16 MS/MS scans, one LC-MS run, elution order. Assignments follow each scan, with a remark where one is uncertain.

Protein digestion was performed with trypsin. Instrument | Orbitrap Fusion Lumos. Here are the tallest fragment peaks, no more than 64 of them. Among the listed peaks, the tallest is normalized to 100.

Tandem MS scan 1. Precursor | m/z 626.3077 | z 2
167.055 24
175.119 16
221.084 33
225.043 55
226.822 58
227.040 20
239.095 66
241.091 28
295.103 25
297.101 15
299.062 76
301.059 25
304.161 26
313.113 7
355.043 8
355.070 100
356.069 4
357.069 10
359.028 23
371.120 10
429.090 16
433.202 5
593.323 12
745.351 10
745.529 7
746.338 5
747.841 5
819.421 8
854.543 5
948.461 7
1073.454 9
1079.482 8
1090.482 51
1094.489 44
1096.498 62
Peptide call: (+304.21)-SNSPQ(+0.98)EER
Probability: 0.70
Interpreted peaks: y1 175.119, y2 304.161, y3 433.202, y6 746.338, b3 593.323, b5 819.421, b6 948.461

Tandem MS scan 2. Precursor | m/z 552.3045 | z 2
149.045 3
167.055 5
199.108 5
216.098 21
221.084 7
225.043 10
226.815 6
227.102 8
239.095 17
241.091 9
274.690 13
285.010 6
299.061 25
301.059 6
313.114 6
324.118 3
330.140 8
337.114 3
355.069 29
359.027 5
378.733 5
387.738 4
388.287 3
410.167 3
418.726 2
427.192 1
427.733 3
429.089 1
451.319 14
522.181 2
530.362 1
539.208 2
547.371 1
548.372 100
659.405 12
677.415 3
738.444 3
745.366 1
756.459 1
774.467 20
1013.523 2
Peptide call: TNNPEPK(+304.21)
Probability: 0.99
Modifications: a TMTpro tag on K7 | From protein: Lon protease (lon, Q6MH16)
Interpreted peaks: y1 451.319, y2 548.372, y3 677.415, y4 774.467, y4++ 387.738, b2 216.098, b3 330.140, b4 427.192, y2-H2O 530.362, y3-H2O 659.405, y4-H2O 756.459, y4-H2O++ 378.733, b3-NH3 313.114, b4-NH3 410.167, b5-NH3 539.208, internal PE-CO 199.108, internal PE 227.102

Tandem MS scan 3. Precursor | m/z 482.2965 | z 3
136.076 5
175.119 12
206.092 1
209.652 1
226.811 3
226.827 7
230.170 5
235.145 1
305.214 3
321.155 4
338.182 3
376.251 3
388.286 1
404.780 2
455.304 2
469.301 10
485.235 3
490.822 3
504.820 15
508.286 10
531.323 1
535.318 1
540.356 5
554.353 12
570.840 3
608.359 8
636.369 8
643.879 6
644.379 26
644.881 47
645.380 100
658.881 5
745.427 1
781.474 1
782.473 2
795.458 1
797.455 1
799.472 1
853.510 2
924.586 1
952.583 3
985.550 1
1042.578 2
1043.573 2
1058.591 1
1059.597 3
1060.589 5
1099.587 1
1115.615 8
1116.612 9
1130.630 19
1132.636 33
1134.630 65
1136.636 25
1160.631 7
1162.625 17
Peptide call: (+304.21)-AK(+304.21)Q(+0.98)AVYR
Probability: 0.90
Modifications: a TMTpro tag on the N-terminus, a TMTpro tag on K2 and deamidation on Q3
Interpreted peaks: y1 175.119, y2 338.182, y4 508.286, y6++ 535.318, b1 376.251, b2++ 404.780, b3++ 469.301, b4++ 504.820, b5++ 554.353, y2-NH3 321.155, immonium Y 136.076, cleaved tag 305.214

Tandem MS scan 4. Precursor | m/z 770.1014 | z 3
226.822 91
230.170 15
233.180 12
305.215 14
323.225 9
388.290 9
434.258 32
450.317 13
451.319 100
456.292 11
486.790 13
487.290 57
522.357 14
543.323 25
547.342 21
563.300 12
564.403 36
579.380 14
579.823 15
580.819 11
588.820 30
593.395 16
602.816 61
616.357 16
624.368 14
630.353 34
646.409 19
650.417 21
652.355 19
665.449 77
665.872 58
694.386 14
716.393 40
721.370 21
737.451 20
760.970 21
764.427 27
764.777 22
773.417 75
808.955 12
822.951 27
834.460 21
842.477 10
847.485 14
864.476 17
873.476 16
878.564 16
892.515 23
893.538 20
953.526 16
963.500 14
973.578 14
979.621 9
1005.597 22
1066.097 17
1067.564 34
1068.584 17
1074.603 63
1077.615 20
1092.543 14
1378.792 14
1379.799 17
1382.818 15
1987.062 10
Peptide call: (+304.21)-GYVLTN(+0.98)NHVINQAQK(+304.21)
Probability: 0.95
Modifications: a TMTpro tag on the N-terminus, deamidation on N6 and a TMTpro tag on K15
Interpreted peaks: y1 451.319, y2 579.380, y3 650.417, y5 892.515, y6 1005.597, b3 624.368, b4 737.451, b6 953.526, b7 1067.564, b8++ 602.816, b9++ 652.355, y12-NH3++ 834.460, parent-NH3+++ 764.427, cleaved tag 305.215

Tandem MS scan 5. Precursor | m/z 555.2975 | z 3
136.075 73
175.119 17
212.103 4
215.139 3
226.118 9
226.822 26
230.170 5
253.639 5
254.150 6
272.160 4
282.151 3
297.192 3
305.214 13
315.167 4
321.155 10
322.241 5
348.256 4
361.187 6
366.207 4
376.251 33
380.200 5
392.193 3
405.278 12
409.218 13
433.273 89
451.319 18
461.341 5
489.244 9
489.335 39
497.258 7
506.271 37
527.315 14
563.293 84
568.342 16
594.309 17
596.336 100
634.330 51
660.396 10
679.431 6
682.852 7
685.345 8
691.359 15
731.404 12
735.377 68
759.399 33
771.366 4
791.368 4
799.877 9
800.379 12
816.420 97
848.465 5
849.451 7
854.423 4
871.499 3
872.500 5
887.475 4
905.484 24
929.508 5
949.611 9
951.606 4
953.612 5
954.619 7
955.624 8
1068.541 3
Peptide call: (+304.21)-QYYGITAGPAYR
Probability: 0.85
Alternatives: (+304.21)-QYYGLTAGPAYR (prob. 0.10)
Mass alone cannot separate the I and L versions.
Modifications: a TMTpro tag on the N-terminus
Interpreted peaks for the first candidate: y1 175.119, y3 409.218, y4 506.271, y4++ 253.639, y5 563.293, y5++ 282.151, y6 634.330, y7 735.377, y8 848.465, y9 905.484, y10 1068.541, b1 433.273, b2 596.336, b3 759.399, b4 816.420, b5 929.508, y2-NH3 321.155, y3-NH3 392.193, y4-NH3 489.244, y9-H2O 887.475, a1 405.278, a2 568.342, a3 731.404, internal IT 215.139, internal AGP 226.118, internal GIT-H2O 254.150, internal GIT 272.160, immonium Y 136.075, cleaved tag 305.214

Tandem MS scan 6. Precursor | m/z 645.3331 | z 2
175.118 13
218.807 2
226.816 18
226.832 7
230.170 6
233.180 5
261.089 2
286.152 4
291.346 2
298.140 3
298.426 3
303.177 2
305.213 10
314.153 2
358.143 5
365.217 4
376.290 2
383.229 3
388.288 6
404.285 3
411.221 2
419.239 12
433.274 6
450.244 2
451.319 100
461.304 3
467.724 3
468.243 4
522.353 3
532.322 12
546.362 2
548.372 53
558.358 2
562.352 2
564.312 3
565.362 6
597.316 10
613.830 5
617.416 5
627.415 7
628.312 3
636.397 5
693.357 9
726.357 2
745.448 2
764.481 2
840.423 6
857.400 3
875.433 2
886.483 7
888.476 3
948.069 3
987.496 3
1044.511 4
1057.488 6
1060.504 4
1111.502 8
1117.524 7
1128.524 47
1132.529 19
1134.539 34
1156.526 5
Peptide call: (+304.21)-QMQ(+0.98)FFGAR
Probability: 0.90
Modifications: a TMTpro tag on the N-terminus and deamidation on Q3
Interpreted peaks: y1 175.118, y3 303.177, y4 450.244, y5 597.316, y6 726.357, y7 857.400, b1 433.274, b2 564.312, b3 693.357, b4 840.423, b5 987.496, b6 1044.511, y3-NH3 286.152, cleaved tag 305.213

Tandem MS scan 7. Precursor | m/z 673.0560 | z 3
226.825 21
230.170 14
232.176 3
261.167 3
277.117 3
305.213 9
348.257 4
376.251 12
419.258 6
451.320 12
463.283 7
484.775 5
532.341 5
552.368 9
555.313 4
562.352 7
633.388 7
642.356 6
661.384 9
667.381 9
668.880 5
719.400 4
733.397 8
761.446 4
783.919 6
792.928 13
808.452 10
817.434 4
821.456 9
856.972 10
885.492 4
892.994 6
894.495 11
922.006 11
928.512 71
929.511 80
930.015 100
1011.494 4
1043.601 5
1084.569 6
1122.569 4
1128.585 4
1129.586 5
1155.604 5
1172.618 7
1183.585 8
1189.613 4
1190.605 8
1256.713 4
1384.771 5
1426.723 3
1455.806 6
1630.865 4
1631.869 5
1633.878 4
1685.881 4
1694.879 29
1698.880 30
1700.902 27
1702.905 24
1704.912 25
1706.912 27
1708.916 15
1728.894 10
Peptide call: (+304.21)-ASVAQNVILNETK(+304.21) plus a sodium ion in place of a proton (+21.982 Da), site not determined
Probability: 0.40
Interpreted peaks: y1 451.320, y2 552.368, y4 817.434, y6 1043.601, y8 1256.713, y9 1384.771, y10 1455.806, y12++ 821.456, b1 376.251, b2 463.283, b3 562.352, b4 633.388, b5 761.446, y10-H2O++ 719.400, a1 348.257, parent-NH3+++ 667.381, cleaved tag 305.213

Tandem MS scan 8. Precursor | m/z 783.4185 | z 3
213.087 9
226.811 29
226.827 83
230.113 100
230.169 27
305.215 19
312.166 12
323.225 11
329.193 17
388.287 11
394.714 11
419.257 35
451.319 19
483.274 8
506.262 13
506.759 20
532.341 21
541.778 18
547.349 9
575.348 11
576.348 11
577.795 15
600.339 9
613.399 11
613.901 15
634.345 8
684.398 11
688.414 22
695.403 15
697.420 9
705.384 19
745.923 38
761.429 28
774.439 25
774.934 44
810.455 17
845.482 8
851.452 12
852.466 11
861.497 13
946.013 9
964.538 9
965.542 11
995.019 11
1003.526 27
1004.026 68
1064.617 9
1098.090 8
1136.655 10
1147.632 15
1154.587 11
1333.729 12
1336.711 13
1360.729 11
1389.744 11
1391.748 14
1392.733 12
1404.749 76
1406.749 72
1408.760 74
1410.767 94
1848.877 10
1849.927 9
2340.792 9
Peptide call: (+304.21)-NLYTFK(+304.21)N(+0.98)QASNDLPN
Probability: 0.95
Modifications: a TMTpro tag on the N-terminus, a TMTpro tag on K6 and deamidation on N7
Interpreted peaks: y2 230.113, b1 419.257, b2 532.341, b3 695.403, b6++ 688.414, b7++ 745.923, b9++ 845.482, b11++ 946.013, b12++ 1003.526, y2-NH3 213.087, b12-NH3++ 995.019, cleaved tag 305.215

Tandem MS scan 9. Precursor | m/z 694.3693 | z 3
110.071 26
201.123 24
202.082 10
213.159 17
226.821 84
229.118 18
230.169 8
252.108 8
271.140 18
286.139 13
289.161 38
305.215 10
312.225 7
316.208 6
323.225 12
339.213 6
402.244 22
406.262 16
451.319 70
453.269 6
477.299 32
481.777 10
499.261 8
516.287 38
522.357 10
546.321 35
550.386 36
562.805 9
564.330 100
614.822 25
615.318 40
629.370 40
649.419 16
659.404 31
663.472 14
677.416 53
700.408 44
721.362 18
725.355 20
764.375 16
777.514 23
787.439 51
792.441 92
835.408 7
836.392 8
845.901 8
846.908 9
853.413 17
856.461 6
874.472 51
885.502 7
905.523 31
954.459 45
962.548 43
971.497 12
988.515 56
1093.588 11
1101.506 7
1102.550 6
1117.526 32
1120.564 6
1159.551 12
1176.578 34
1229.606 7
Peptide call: (+304.21)-TASIN(+0.98)LGMNSSALNIGGR
Probability: 0.99
Modifications: a TMTpro tag on the N-terminus and deamidation on N5 | From protein: Outer membrane protein beta-barrel domain-containing protein (Bd3340, Q6MI35)
Interpreted peaks: y3 289.161, y4 402.244, y5 516.287, y6 629.370, y7 700.408, y8 787.439, y9 874.472, y10 988.515, y12 1176.578, b1 406.262, b2 477.299, b3 564.330, b4 677.416, b5 792.441, b6 905.523, b7 962.548, b8 1093.588, y5-NH3 499.261, y9-H2O 856.461, y10-NH3 971.497, y12-NH3 1159.551, b3-H2O 546.321, b4-H2O 659.404, a4 649.419, internal SI 201.123, internal NS 202.082, internal IN(+0.98) 229.118, internal N(+0.98)LG 286.139, cleaved tag 305.215

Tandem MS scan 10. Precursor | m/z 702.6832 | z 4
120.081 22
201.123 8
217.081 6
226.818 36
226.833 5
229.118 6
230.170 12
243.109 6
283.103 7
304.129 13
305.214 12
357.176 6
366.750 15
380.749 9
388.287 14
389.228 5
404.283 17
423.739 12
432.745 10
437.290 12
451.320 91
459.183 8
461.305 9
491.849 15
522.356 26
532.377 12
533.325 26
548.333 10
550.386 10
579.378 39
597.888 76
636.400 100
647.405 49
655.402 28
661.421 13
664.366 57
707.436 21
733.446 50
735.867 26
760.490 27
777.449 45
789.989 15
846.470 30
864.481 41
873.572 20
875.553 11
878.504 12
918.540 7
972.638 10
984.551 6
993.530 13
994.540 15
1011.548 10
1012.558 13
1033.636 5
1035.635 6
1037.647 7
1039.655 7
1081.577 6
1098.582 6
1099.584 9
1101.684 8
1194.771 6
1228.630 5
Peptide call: VK(+304.21)DIIVEQLGVDPDK(+304.21)VK(+304.21)
Probability: 0.99
Modifications: a TMTpro tag on K2, a TMTpro tag on K15 and a TMTpro tag on K17 | From protein: Acyl carrier protein (acpP, Q6MLJ8)
Interpreted peaks: y1 451.320, y2 550.386, y3++ 491.849, y5 1194.771, y5++ 597.888, y6++ 655.402, y8++ 733.446, y9++ 789.989, y11++ 918.540, b2 532.377, b3 647.405, b4 760.490, b4++ 380.749, b5 873.572, b5++ 437.290, b6 972.638, b7 1101.684, internal VEQ 357.176, internal K(+304.21)DI 661.421, cleaved tag 305.214

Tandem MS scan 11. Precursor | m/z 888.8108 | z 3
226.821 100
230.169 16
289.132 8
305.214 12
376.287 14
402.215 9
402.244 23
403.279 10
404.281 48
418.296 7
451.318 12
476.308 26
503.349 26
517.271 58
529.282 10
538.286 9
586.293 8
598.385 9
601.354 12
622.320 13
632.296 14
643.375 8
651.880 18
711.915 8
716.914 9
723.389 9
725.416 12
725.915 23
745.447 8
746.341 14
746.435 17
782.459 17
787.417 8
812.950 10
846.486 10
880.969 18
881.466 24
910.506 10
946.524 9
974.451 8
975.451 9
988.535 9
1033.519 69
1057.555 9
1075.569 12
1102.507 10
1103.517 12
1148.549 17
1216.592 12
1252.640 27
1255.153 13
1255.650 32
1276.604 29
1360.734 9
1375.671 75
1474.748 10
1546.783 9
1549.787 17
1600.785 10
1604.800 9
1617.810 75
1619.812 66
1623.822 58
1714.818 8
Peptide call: (+304.21)-K(+304.21)VDYSTFLQEVNN(+0.98)DQVR
Probability: 0.98
Modifications: a TMTpro tag on the N-terminus, a TMTpro tag on K1 and deamidation on N13
Interpreted peaks: y3 402.244, y4 517.271, y5 632.296, y6 746.341, y8 974.451, y9 1102.507, b3++ 476.308, b5++ 601.354, b6++ 651.880, b7++ 725.416, b10++ 910.506, cleaved tag 305.214, y8 M+1 975.451, y9 M+1 1103.517

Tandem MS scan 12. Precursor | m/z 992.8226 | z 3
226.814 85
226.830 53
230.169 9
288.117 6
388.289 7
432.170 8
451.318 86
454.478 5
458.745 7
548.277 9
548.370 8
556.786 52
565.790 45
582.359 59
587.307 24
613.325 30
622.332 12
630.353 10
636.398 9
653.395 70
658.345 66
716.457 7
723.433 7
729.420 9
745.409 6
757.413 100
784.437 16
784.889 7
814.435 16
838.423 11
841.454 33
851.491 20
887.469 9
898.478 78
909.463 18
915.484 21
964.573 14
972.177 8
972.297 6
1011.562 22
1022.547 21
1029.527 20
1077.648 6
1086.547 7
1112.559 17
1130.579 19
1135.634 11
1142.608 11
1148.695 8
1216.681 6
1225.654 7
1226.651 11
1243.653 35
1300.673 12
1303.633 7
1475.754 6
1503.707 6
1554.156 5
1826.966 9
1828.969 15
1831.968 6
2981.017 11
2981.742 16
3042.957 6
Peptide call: (+304.21)-N(-17.03)GQAVGTNTIGSSEAC(+57.02)MLGGMAMK(+304.21)
Probability: 0.50
Alternatives: (+304.21)-NGQ(-17.03)AVGTNTIGSSEAC(+57.02)MLGGMAMK(+304.21) (prob. 0.25)
Too few site-determining ions to place the modification firmly.
Interpreted peaks for the first candidate: y1 451.318, y2 582.359, y3 653.395, y4 784.437, y5 841.454, y6 898.478, y7 1011.562, y8 1142.608, b3 587.307, b4 658.345, b5 757.413, b6 814.435, b7 915.484, b8 1029.527, b9 1130.579, b10 1243.653, b11 1300.673, b9-H2O 1112.559, b10-H2O 1225.654, a4 630.353, a5 729.420, internal SEA 288.117

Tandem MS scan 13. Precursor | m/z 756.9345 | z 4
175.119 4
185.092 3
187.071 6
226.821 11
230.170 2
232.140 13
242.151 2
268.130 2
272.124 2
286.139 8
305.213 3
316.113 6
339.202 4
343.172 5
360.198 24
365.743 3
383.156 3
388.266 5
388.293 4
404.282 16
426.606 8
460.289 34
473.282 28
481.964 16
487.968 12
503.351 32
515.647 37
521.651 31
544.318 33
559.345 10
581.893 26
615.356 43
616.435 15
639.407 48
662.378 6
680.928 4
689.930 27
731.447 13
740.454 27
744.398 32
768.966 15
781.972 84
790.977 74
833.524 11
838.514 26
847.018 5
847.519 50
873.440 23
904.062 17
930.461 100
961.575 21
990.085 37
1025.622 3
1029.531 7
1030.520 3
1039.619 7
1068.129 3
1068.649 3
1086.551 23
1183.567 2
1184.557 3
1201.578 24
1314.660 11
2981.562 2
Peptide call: (+304.21)-VVINK(+304.21)DTTTIIDGVGEESAIQGR selected as M+1
Probability: 0.90
Modifications: a TMTpro tag on the N-terminus and a TMTpro tag on K5
Interpreted peaks: y1 175.119, y2 232.140, y3 360.198, y4 473.282, y5 544.318, b1 404.282, b2 503.351, b3 616.435, b5++ 581.893, b6++ 639.407, b7++ 689.930, b8++ 740.454, b9++ 790.977, b10++ 847.519, b11++ 904.062, b12++ 961.575, b13++ 990.085, b14++ 1039.619, b15++ 1068.129, y3-NH3 343.172, b7-H2O++ 680.928, b8-H2O++ 731.447, b9-H2O++ 781.972, b10-H2O++ 838.514, internal GE 187.071, internal IQ 242.151, internal DGV 272.124, internal IDG 286.139, internal GEE 316.113, internal NK(+304.21)D 662.378, cleaved tag 305.213

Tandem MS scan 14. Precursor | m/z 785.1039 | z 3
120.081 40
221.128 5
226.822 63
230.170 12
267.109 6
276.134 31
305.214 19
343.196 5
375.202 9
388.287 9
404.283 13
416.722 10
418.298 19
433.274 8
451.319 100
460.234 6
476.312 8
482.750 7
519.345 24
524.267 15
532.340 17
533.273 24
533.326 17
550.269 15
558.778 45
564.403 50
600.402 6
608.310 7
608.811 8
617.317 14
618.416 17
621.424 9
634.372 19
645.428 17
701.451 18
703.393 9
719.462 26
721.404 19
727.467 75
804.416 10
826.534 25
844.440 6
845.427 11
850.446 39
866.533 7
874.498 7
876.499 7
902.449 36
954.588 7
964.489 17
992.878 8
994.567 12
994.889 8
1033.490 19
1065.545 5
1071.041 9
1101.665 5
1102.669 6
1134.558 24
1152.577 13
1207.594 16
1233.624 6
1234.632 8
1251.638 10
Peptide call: (+304.21)-VETSENTSVFQVYLK(+304.21) selected as M+1
Probability: 0.99
Modifications: a TMTpro tag on the N-terminus and a TMTpro tag on K15 | From protein: Uncharacterized protein TP-0789 domain-containing protein (Bd3159, Q6MIJ7)
Interpreted peaks: y1 451.319, y2 564.403, y3 727.467, y4 826.534, y5 954.588, y6 1101.665, b1 404.283, b2 533.326, b3 634.372, b4 721.404, b5 850.446, b6 964.489, b7 1065.545, b8 1152.577, b9 1251.638, b4-H2O 703.393, b8-H2O 1134.558, b9-H2O 1233.624, internal FQ 276.134, internal VFQ 375.202, immonium F 120.081, cleaved tag 305.214, y6 M+1 1102.669, b9-H2O M+1 1234.632

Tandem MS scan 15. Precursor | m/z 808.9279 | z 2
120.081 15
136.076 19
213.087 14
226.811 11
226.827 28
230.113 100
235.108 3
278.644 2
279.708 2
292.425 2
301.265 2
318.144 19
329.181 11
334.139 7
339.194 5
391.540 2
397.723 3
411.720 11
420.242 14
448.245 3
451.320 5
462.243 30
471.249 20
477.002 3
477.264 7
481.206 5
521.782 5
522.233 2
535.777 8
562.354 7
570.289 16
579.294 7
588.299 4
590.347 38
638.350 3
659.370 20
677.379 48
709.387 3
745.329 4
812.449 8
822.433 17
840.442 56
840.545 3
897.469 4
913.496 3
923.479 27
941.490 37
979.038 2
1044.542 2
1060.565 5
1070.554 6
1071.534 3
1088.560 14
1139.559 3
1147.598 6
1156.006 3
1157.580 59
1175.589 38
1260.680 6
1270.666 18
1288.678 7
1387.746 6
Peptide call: (+304.21)-DGISYTFSIVPN
Probability: 0.99
Modifications: a TMTpro tag on the N-terminus
Interpreted peaks: y2 230.113, y3 329.181, b1 420.242, b2 477.264, b3 590.347, b4 677.379, b5 840.442, b6 941.490, b7 1088.560, b8 1175.589, b9 1288.678, b10 1387.746, y2-NH3 213.087, b4-H2O 659.370, b5-H2O 822.433, b6-H2O 923.479, b7-H2O 1070.554, b8-H2O 1157.580, b9-H2O 1270.666, a3 562.354, a5 812.449, a6 913.496, a7 1060.565, a8 1147.598, a9 1260.680, internal FS 235.108, immonium F 120.081, immonium Y 136.076

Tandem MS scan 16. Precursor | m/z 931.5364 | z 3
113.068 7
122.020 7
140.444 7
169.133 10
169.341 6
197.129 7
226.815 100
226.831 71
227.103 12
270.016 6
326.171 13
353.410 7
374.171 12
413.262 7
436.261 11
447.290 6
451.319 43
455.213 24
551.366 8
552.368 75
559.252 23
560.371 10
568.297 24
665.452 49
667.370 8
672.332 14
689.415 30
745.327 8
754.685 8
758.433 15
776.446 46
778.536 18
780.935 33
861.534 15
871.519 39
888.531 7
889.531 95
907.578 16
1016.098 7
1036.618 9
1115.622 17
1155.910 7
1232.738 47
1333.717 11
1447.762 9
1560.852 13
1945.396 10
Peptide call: (+304.21)-AALESLPEFANLPVEELITK(+304.21)
Probability: 0.99
Modifications: a TMTpro tag on the N-terminus and a TMTpro tag on K20
Interpreted peaks: y1 451.319, y2 552.368, y3 665.452, y4 778.536, y5 907.578, y6 1036.618, y8 1232.738, b2 447.290, b3 560.371, b4 689.415, b5 776.446, b6 889.531, b8 1115.622, b10 1333.717, b11 1447.762, b12 1560.852, b5-H2O 758.433, b6-H2O 871.519, a6 861.534, internal PV-CO 169.133, internal PV 197.129, internal PE 227.103, internal PVE 326.171, internal PEF 374.171, internal PVEE 455.213, internal PEFAN 559.252, internal PVEEL 568.297, internal PEFANL 672.332